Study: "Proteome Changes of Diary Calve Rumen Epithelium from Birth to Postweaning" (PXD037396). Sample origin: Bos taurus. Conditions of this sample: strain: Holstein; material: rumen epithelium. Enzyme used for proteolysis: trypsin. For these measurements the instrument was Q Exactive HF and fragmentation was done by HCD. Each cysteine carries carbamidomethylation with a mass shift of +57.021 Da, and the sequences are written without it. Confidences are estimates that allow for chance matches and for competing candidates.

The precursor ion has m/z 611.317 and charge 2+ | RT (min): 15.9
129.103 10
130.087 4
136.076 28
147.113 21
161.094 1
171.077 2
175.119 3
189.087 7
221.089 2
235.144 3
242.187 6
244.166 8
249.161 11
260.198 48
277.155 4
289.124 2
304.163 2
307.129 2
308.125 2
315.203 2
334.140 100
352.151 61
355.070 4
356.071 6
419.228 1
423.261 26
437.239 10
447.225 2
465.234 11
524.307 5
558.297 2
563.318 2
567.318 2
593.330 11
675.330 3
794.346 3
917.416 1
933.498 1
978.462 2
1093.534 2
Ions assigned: {"y1 +K": 147.113, "y2 +P": 244.166, "y3 +A": 315.203, "y9": 933.498, "y10 +C": 1093.534, "b7": 794.346, "b9 +IA": 978.462, "y1-H2O": 129.103, "y1-NH3": 130.087}
Proposed peptide: KCGETAFIAPK (prob. 0.90)
Formula: C54H88N14O16S | Monoisotopic mass: 1220.6223 Da | Protein match: Phosphoribosylaminoimidazole carboxylase (PAICS, F1MN04) | Protein positions: 562-572 | Taxon: Bos taurus